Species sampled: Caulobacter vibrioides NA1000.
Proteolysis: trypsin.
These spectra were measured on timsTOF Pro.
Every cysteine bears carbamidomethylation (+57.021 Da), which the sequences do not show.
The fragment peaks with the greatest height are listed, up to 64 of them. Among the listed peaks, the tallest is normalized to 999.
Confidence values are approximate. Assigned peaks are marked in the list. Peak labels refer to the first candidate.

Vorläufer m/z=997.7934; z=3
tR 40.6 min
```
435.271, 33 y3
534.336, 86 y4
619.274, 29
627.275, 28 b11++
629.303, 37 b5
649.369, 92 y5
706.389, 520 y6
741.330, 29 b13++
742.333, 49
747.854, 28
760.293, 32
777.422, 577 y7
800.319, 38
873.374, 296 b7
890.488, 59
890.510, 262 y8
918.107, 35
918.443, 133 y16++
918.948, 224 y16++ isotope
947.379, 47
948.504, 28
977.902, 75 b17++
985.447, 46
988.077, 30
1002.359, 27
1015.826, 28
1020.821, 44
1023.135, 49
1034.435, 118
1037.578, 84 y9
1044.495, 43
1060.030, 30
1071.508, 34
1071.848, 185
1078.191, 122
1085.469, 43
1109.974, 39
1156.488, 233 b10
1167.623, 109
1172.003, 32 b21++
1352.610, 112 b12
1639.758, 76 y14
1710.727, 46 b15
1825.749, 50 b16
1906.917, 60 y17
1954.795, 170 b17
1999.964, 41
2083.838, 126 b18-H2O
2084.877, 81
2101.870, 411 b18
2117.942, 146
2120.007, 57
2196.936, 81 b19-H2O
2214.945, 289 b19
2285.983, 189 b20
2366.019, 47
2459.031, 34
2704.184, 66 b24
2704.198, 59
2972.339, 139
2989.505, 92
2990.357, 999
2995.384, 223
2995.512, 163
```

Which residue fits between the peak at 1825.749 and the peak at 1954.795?
Between the peaks lies a gap of 129.046, matching glutamate (E), for which the residue mass is 129.043.

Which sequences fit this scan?
LHQYSEDPDAPVENDDEFIAGDVFIR, firm

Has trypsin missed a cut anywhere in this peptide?
None.

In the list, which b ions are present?
b5, b7, b10, b11, b12, b13, b15, b16, b17, b18, b19, b20, b21 and b24.

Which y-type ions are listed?
y3, y4, y5, y6, y7, y8, y9, y14, y16 and y17.